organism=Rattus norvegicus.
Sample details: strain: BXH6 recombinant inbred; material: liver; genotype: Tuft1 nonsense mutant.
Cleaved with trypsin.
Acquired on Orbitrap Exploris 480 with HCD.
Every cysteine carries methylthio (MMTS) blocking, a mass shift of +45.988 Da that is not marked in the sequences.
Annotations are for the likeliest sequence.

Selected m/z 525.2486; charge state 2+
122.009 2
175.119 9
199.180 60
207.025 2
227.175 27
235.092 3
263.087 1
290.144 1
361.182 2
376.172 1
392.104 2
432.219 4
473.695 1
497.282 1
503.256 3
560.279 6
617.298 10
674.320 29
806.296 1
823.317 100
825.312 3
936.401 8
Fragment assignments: 175.12 y1 | 199.18 a2 | 207.03 int CG | 227.18 b2 | 235.09 int LC-CO | 263.09 int LC | 290.14 y2 | 361.18 y3 | 376.17 b3 | 432.22 y4 | 503.26 y5 | 560.28 y6 | 617.30 y7 | 674.32 y8 | 806.30 y9-NH3 | 823.32 y9 | 936.40 y10
Match: LLCGGGAAADR
How sure: very high, 99%
Mods: only the fixed ones
Chemical formula: C41H72N14O14S2
Calculated monoisotopic mass: 1048.4794 Da
Precursor error: +3.1 ppm
Backbone bonds with an ion: 10 of 10
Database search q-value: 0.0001
From protein: Aldehyde dehydrogenase, mitochondrial (Aldh2, P11884)
Location: 386-396
Organism: Rattus norvegicus
Measured neutral mass: 1048.483 Da